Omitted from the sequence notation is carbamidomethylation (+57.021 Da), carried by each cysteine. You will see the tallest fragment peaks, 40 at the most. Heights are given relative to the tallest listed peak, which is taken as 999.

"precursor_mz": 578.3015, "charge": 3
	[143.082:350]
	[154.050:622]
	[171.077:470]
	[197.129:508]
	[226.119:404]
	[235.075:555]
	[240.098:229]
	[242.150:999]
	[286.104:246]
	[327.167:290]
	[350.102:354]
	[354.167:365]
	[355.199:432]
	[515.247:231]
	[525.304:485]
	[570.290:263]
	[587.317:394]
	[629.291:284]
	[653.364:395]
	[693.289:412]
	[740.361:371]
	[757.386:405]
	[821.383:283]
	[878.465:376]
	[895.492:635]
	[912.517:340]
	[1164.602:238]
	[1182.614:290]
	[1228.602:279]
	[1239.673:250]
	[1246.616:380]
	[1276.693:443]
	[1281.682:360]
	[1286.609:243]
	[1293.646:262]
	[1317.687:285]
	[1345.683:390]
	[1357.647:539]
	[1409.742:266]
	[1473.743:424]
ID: SM(ox)DKTNKPEKAVQQL
Certainty: 99%
Elemental formula: C72H125N21O26S | Precursor error: +0.1 ppm | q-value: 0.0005 | Neutral mass: 1731.883 Da | Peptide ends: one end was not made by the enzyme | Residues whose order the peaks leave open: S1-M2, K4-N6, P8-A11, Q14-L15
Fragment matches: b2-CH4SO 171.077, b2 235.075, y2-H2O 242.150, b3-CH4SO 286.104, b3 350.102, internal KPE 355.199, b5-CH4SO 515.247, internal PEKAV 525.304, b6-CH4SO 629.291, internal PEKAVQ 653.364, b6 693.289, b7-CH4SO 757.386, b7 821.383, y8-NH3 895.492, y8 912.517, b11-CH4SO 1182.614, b11-H2O 1228.602, b11 1246.616, b12-CH4SO 1281.682, a12 1317.687, b12 1345.683, b13-CH4SO 1409.742, b13 1473.743

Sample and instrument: Species: Caenorhabditis elegans. Sample conditions: strain: syp-4::ha(ie29); gfp::cosa-1(meIs8); genotype: HA-tagged SYP-4, GFP-tagged COSA-1; material: meiotic nuclei from germline; time: young adult (48 hours after L1); medium: peptone-enriched nematode growth medium with E. coli OP50; treatment: bait: anti-HA antibody (SYP-4::HA); extract: anti-HA immunoprecipitation, in-gel digestion. The proteins underwent chymotrypsin digestion.